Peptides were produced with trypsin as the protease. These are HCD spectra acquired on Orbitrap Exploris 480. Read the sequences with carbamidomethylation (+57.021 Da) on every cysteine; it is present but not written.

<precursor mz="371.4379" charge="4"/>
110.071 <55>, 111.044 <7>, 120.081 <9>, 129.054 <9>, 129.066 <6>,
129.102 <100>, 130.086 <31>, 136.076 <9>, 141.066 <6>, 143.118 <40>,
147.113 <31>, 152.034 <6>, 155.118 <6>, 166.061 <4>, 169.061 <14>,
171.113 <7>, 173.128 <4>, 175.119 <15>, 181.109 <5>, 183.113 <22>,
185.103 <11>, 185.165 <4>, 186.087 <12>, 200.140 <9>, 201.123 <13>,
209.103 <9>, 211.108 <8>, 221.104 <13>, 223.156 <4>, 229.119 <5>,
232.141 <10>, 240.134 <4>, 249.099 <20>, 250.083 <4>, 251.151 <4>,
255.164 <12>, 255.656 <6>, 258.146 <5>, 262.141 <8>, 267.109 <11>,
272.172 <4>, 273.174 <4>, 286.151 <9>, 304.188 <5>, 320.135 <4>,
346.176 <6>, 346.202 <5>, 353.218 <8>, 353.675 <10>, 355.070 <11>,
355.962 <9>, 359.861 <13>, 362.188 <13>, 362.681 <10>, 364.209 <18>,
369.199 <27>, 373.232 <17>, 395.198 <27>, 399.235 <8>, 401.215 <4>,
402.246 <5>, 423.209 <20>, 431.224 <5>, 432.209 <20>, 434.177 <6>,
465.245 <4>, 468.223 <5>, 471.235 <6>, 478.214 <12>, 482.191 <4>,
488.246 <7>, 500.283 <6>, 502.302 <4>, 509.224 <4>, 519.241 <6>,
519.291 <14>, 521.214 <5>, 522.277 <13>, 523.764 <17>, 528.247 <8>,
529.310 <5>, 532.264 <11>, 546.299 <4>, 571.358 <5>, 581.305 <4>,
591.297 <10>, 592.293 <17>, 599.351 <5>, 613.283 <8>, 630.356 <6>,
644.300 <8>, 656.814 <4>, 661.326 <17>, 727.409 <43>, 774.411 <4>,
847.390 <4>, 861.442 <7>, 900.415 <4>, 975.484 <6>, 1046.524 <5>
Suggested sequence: AVEHANSIDRNEK - 0.99
Mods: none
Chemical formula: C60H99N21O23
Theoretical neutral mass: 1481.7223 Da
Mass error: +0.2 ppm
Intensity explained: 37%
Bonds covered: 10 of 12
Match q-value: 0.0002
Measured neutral mass: 1481.722 Da
Specificity: one end was not made by the enzyme
Order not shown by the fragments: R10-E12
What each peak is:
110.071,imm(H)
129.102,y1-H2O
130.086,y1-NH3
143.118,a2
147.113,y1
171.113,b2
258.146,y2-H2O
353.675,y12++++
395.198,y10+++
431.224,y7++
471.235,y12+++
488.246,y8++
523.764,y9++
546.299,y4
592.293,y10++
644.300,y5-NH3
656.814,y11++
661.326,y5
774.411,y6
861.442,y7
975.484,y8
1046.524,y9